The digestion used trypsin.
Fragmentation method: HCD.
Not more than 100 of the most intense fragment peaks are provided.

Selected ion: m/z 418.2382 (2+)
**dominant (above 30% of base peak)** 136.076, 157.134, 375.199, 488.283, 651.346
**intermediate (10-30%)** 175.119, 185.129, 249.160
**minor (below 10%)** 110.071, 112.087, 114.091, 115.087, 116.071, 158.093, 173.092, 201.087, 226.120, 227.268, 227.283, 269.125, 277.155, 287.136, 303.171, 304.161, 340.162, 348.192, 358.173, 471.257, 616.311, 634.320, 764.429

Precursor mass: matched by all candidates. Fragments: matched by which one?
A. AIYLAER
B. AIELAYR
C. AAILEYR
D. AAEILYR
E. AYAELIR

Answer: A, AIYLAER. A count of matched b and y ions gives 8 for A, 4 for B, 2 for C, 2 for D and 2 for E.

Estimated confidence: very high, 99%
Fragment assignments: 175.119 y1+, 304.161 y2+, 375.199 y3+, 488.283 y4+, 651.346 y5+, 764.429 y6+, 185.129 b2+, 348.192 b3+, 158.093 y1-NH3+, 287.136 y2-NH3+, 358.173 y3-NH3+, 471.257 y4-NH3+, 634.320 y5-NH3+, 157.134 a2+, 173.092 internal AE-CO, 201.087 internal AE, 249.160 internal IY-CO, 277.155 internal IY, 112.087 R-NH3 immonium, 136.076 Y immonium